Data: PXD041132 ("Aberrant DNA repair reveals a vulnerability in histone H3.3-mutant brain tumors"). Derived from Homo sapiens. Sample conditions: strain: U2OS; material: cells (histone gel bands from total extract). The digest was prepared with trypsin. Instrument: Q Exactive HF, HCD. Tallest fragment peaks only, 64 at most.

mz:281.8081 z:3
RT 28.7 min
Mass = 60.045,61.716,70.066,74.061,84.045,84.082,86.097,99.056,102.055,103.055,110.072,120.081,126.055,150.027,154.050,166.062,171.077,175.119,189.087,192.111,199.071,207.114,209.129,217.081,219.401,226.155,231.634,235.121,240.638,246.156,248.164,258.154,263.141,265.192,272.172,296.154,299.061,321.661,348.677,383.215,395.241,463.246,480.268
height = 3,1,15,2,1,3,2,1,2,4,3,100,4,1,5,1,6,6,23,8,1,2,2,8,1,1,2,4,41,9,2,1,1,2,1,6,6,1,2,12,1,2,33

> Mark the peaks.
60.045 (Imm-S); 70.066 (Imm-P); 84.045 (Imm-E-H2O); 102.055 (Imm-E); 110.072 (Imm-H); 120.081 (Imm-F); 175.119 (y1); 189.087 (internal SE-CO); 192.111 (y3++); 199.071 (internal SE-H2O); 207.114 (a2); 217.081 (internal SE); 235.121 (internal PH); 240.638 (y4++); 246.156 (y2); 296.154 (y5-H2O++); 348.677 (y6++); 383.215 (y3); 463.246 (y4-NH3); 480.268 (y4)

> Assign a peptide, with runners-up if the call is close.
* FSEPHAR | high, 95%

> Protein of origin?
cAMP-dependent protein kinase catalytic subunit alpha (PRKACA, P17612), residues 139 to 145; the same sequence is also encoded elsewhere (other genes: 1).

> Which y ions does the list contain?
y1, y2, y3, y4 and y6.

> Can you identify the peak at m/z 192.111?
m/z 192.111 corresponds to y3++, i.e. the last 3 residues (HAR), charge 2+.